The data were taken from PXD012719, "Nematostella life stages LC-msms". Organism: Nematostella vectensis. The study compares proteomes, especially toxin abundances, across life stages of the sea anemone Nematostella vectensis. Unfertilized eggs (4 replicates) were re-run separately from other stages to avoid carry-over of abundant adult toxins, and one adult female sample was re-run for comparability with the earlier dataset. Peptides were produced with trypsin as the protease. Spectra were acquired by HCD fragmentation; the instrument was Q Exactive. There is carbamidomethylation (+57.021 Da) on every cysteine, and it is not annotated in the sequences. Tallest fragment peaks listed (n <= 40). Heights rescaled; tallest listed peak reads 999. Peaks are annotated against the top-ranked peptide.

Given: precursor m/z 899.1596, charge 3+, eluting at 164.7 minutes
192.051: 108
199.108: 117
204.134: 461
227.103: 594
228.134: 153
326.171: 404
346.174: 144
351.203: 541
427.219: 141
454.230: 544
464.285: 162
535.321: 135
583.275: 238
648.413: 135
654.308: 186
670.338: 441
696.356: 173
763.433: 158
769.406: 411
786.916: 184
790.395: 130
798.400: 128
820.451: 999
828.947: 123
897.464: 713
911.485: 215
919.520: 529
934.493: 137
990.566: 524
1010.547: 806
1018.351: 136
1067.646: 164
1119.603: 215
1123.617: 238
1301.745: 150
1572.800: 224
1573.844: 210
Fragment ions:
y2	204.134
y3	351.203
y4	464.285
y5	535.321
y6	648.413
y7	763.433
y8	820.451
y9	919.520
y10	990.566
y11	1119.603
y15	1572.800
y15^2	786.916
b6	670.338
b7	769.406
b9	897.464
b10	1010.547
b11	1123.617
int PE-CO	199.108
int PE	227.103
int VQ	228.134
int PEV	326.171
int PEVQ	454.230
int PEVQEA	654.308
Candidate sequences:
- VIAQEEVGALLPEVQEAVGDLALFGK (confidence 0.99)
Mods: none
Molecular formula: C122H199N29O39
Calculated mass: 2694.4480 Da
Precursor mass error: +3.3 ppm
Share of listed intensity explained: 80%
Cleavages seen: 15 of 25
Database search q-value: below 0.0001
Precursor neutral mass: 2694.457 Da